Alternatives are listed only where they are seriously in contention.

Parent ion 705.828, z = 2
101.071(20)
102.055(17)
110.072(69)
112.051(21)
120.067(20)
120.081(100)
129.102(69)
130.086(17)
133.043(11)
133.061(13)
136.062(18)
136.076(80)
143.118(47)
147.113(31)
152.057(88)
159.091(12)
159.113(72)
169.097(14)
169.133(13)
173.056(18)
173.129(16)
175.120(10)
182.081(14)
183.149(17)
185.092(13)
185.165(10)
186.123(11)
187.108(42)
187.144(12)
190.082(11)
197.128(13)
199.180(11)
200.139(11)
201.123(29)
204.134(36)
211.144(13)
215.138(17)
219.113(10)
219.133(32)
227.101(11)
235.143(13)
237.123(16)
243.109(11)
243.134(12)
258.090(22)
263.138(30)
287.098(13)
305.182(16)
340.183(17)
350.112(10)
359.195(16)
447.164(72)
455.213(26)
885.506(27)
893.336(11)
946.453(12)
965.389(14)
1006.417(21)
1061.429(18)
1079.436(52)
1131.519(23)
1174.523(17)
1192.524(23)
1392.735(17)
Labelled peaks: y1-H2O = 102.055, y1 = 120.067, Imm-F = 120.081, a2 = 159.113, b2-H2O = 169.097, b2 = 187.108, y2-H2O = 201.123, y2 = 219.133, internal GDN = 287.098, b12 = 965.389, b13-H2O = 1061.429, b13 = 1079.436, b14-H2O = 1174.523, b14 = 1192.524
Best candidate: SVGGSGGGSFGDNLVT, 85%; else something else, 15%
Formula: C58H91N17O24
Monoisotopic mass: 1409.6423 Da
Share of listed intensity explained: 29%
Bond coverage: 5 of 15
Peptide ends: one end was not made by the enzyme
Order taken from the database: S1-V2, G3-D12

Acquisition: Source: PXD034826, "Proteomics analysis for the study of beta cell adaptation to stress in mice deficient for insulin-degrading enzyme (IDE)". The biological material was derived from Mus musculus. Protein digestion was performed with trypsin. Mass spectrometer used: timsTOF. Multiply charged fragments may be listed at their singly charged m/z, since the data were charge-deconvoluted.